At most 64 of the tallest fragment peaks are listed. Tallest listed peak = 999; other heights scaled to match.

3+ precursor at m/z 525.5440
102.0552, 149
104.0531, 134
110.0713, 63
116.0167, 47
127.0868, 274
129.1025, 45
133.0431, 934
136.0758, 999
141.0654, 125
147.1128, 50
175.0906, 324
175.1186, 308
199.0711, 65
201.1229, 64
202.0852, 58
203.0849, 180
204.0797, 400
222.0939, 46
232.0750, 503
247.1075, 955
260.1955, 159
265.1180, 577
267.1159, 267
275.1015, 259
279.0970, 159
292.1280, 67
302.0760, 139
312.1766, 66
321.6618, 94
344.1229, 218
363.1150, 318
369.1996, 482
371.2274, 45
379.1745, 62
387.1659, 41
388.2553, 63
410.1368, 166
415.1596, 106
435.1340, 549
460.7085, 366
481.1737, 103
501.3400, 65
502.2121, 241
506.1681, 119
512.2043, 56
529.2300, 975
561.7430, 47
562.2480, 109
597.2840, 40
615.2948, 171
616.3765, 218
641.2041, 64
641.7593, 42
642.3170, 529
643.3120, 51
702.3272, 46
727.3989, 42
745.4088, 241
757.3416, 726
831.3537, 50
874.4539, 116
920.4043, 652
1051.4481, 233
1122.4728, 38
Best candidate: EYC[Carbamidomethyl]AMYDIC[Carbamidomethyl]GHR
Est. probability: 99%
PTMs: carbamidomethylation on C3 and carbamidomethylation on C9; Elemental formula: C65H95N19O21S3; Theoretical neutral mass: 1573.6112 Da; Precursor mass error: -0.7 ppm; Intensity explained: 71%; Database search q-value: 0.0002; Measured neutral mass: 1573.610 Da
Ion assignments: a1 102.06, immonium M 104.05, immonium H 110.07, immonium C(cam) 133.04, immonium Y 136.08, AM-CO internal 175.09, y1 175.12, AM internal 203.08, C[Carbamidomethyl]A-CO internal 204.08, C[Carbamidomethyl]A internal 232.08, y4++ 265.12, b2-H2O 275.10, YD internal 279.10, y2 312.18, y5++ 321.66, C[Carbamidomethyl]AM internal 363.12, y3 369.20, y6++ 379.17, MYD internal 410.14, b3-H2O 435.13, y7++ 460.71, AMYD internal 481.17, b4-H2O 506.17, y4-NH3 512.20, y4 529.23, y9++ 561.74, y10++ 641.76, y5 642.32, y6 757.34, y7 920.40, y8 1051.45, y9 1122.47
Apparently also in the isolation window: KEEDLSEEDLQLK/3 at m/z 525.93, with y1 147.11, y2 260.20, y3 388.26, y4 501.34, b4 502.21, b5 615.29, b6 702.33, y6 745.41, y7 874.45

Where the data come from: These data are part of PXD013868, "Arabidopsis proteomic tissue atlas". Biological source: Arabidopsis thaliana. Conditions of this sample: strain: Columbia-0; genotype: wild type. Proteolysis: trypsin. Instrument: Q Exactive HF, HCD.